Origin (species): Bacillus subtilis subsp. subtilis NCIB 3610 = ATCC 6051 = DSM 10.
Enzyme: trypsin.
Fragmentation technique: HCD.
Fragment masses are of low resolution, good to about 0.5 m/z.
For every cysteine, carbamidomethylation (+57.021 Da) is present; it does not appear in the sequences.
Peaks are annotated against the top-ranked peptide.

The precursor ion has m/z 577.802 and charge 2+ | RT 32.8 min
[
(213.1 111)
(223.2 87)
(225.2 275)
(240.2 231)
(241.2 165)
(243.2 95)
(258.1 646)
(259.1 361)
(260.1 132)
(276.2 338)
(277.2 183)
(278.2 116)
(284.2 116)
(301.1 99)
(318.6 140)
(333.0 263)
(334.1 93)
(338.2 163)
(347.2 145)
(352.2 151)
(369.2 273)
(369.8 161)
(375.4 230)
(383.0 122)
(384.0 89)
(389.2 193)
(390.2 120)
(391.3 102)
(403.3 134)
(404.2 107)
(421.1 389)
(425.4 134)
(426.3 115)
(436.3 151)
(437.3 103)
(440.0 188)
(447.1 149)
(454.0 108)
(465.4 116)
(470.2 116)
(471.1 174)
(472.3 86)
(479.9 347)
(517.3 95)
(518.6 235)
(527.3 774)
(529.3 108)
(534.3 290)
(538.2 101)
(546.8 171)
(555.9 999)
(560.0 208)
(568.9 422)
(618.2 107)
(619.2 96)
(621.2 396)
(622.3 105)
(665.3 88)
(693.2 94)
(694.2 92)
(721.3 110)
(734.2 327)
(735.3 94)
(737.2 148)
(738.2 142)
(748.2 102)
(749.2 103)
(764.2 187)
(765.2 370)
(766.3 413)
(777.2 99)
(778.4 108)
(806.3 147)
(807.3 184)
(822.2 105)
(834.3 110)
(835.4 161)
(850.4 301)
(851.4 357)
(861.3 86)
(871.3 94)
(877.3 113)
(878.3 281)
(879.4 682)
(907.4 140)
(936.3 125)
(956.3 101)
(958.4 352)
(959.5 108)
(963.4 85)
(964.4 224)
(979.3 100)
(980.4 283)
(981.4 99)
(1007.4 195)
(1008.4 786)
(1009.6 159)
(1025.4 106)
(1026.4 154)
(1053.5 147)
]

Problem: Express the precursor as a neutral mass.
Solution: Neutral mass: 1153.589 Da; formula: (m/z − 1.00728) × 2.

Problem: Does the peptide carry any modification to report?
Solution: No, there is none to report.

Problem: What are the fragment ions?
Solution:
m/z 333.0: y2
m/z 447.1: y3
m/z 621.2: y5
m/z 734.2: y6
m/z 871.3: y7
m/z 436.3: y7^2
m/z 958.4: y8
m/z 479.9: y8^2
m/z 529.3: y9^2
m/z 284.2: b3
m/z 421.1: b4
m/z 1008.4: b9
m/z 534.3: b5 or y4
m/z 568.9: precursor-18^2
m/z 622.3: y5 iso1
m/z 735.3: y6 iso1
m/z 959.5: y8 iso1
m/z 1009.6: b9 iso1

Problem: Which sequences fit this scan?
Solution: PVSHISSNWK
Chance of being right: 99%

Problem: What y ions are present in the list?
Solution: y2, y3, y5, y6, y7, y8 and y9.

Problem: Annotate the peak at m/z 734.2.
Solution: Peak m/z 734.2 -> y6: the last 6 residues (ISSNWK), charge 1+.